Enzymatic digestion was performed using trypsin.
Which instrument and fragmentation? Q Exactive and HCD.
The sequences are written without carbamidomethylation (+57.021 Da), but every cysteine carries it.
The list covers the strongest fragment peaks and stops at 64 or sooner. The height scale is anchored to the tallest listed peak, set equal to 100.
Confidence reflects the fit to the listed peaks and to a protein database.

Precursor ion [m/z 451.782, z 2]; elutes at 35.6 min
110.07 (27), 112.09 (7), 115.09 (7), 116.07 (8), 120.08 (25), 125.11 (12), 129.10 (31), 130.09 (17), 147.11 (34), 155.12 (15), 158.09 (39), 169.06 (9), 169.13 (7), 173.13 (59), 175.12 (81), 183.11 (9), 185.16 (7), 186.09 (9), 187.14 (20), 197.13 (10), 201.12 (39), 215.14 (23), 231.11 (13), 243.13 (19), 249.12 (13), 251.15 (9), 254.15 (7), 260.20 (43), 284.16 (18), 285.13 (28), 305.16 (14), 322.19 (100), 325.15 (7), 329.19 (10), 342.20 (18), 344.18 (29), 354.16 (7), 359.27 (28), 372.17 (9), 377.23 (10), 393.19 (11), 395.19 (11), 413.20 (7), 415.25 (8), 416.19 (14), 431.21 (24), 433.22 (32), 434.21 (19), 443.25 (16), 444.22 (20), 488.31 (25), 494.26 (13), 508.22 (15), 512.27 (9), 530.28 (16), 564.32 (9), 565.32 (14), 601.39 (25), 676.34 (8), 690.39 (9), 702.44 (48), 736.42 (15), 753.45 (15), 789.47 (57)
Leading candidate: LSTLEVLK
Est. probability: 99%
Competing matches: -
PTMs: none; Molecular formula: C41H75N9O13; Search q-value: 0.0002; Order not fixed by the main ion series: none
Assignments:
110.07 27 ?
112.09 7 ?
115.09 7 ?
116.07 8 ?
120.08 25 ?
125.11 12 ?
129.10 31 y_1-H2O
130.09 17 y_1-NH3
147.11 34 y_1
155.12 15 ?
158.09 39 ?
169.06 9 ?
169.13 7 ?
173.13 59 a_2
175.12 81 ?
183.11 9 b_2-H2O
185.16 7 ?
186.09 9 ?
187.14 20 ?
197.13 10 ?
201.12 39 b_2
215.14 23 ?
231.11 13 ?
243.13 19 ?
249.12 13 ?
251.15 9 ?
254.15 7 ?
260.20 43 y_2
284.16 18 b_3-H2O
285.13 28 ?
305.16 14 ?
322.19 100 ?
325.15 7 ?
329.19 10 ?
342.20 18 int. LEV
344.18 29 int. TLE
354.16 7 ?
359.27 28 y_3
372.17 9 ?
377.23 10 ?
393.19 11 ?
395.19 11 ?
413.20 7 ?
415.25 8 b_4
416.19 14 ?
431.21 24 int. STLE
433.22 32 ?
434.21 19 ?
443.25 16 int. TLEV
444.22 20 ?
488.31 25 y_4
494.26 13 ?
508.22 15 ?
512.27 9 ?
530.28 16 ?
564.32 9 ?
565.32 14 ?
601.39 25 y_5
676.34 8 ?
690.39 9 ?
702.44 48 y_6
736.42 15 ?
753.45 15 ?
789.47 57 y_7